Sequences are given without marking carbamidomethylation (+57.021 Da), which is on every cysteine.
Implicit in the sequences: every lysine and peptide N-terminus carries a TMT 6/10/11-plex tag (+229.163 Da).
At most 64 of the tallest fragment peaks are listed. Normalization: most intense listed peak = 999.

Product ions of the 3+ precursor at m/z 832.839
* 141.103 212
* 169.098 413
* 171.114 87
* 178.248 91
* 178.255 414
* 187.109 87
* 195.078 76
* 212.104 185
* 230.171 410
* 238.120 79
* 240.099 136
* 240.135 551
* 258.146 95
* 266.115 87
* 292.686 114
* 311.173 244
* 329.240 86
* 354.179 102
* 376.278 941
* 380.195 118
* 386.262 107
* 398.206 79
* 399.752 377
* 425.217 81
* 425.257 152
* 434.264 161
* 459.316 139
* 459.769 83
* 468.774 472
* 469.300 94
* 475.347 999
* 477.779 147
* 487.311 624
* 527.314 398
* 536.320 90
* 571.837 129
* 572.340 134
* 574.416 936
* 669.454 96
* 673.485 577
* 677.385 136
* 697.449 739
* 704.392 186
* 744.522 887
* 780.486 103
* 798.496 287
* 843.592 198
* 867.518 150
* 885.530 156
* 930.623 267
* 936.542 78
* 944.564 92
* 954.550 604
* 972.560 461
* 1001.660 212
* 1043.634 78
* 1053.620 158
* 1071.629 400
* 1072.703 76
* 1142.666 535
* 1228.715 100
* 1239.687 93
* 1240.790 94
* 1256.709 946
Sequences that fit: {"VGTPLTSSVANPAAASVAVVVK": "99%"}
Elemental formula: C106[13C]8H196N26[15N]2O33 | Matched intensity: 79% | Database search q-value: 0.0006 | Specificity: one end was not made by the enzyme
Annotated peaks:
m/z 376.278: y1
m/z 475.347: y2
m/z 574.416: y3
m/z 673.485: y4
m/z 744.522: y5
m/z 843.592: y6
m/z 930.623: y7
m/z 1001.660: y8
m/z 1072.703: y9
m/z 1240.790: y11
m/z 329.240: b1
m/z 386.262: b2
m/z 487.311: b3
m/z 697.449: b5
m/z 798.496: b6
m/z 885.530: b7
m/z 972.560: b8
m/z 1071.629: b9
m/z 1142.666: b10
m/z 1256.709: b11
m/z 469.300: b3-H2O
m/z 780.486: b6-H2O
m/z 867.518: b7-H2O
m/z 954.550: b8-H2O
m/z 1053.620: b9-H2O
m/z 1239.687: b11-NH3
m/z 459.316: a3
m/z 669.454: a5
m/z 944.564: a8
m/z 1043.634: a9
m/z 1228.715: a11
m/z 141.103: int. PA-CO
m/z 169.098: int. PA
m/z 171.114: int. VA
m/z 187.109: int. SV
m/z 212.104: int. NP
m/z 240.135: int. PAA
m/z 258.146: int. SVA
m/z 311.173: int. PAAA
m/z 354.179: int. ANPA
m/z 398.206: int. PAAAS
m/z 230.171: whole tag

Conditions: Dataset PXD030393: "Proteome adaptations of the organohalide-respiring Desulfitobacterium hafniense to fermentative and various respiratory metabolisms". Sample: Desulfitobacterium hafniense DCB-2. Sample details: strain: DCB-2; material: cells; extract: OFF-Gel peptide fraction; fraction: 12. Cleavage enzyme: trypsin. Tandem mass spectra were obtained on Orbitrap Fusion Lumos by means of HCD fragmentation.